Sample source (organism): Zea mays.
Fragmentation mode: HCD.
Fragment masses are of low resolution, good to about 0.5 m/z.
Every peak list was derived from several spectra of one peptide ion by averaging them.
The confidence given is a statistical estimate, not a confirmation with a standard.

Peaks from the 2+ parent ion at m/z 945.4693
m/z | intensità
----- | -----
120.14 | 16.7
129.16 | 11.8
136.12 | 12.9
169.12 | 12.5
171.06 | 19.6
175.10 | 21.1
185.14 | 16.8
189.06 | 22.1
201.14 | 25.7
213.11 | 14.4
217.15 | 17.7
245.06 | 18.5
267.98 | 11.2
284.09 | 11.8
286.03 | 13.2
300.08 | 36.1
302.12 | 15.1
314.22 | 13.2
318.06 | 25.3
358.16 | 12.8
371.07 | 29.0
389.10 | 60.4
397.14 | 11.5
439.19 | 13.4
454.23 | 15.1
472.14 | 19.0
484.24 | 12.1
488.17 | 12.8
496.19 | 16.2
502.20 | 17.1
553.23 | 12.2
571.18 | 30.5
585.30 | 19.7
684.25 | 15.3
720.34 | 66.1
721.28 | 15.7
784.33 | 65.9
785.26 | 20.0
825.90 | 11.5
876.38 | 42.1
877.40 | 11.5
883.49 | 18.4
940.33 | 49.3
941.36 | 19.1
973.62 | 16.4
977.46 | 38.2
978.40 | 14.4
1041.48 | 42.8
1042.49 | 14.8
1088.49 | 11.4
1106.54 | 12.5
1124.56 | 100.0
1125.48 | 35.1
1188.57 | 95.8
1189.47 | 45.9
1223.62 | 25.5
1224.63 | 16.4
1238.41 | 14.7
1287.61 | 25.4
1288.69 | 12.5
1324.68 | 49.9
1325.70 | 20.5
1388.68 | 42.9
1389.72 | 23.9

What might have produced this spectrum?
- STEAITVFTGVPTM[Oxidation]YTR | 99%

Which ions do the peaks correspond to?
{"y10": 1188.57, "y6": 784.33, "b4": 389.10, "y8": 940.33, "y10 M+1": 1189.47, "y12": 1388.68, "y9": 1041.48, "b3-H2O": 300.08, "b4-H2O": 371.07, "y11": 1287.61, "b3": 318.06, "y12 M+1": 1389.72, "b2": 189.06, "y1": 175.10, "y6 M+1": 785.26, "b6-H2O": 585.30, "b2-H2O": 171.06, "y8 M+1": 941.36, "y7": 883.49, "b5": 502.20, "F immonium": 120.14, "b7-H2O": 684.25, "y9 M+1": 1042.49, "y3": 439.19, "Y immonium": 136.12, "y11 M+1": 1288.69, "b11": 1106.54, "b5-H2O": 484.24, "b11-H2O": 1088.49}

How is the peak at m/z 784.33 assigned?
m/z 784.33: y6, the last 6 residues (PTMYTR), charge 1+.

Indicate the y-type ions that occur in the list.
y1, y3, y6, y7, y8, y9, y10, y11 and y12.

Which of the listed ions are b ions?
b2, b3, b4, b5 and b11.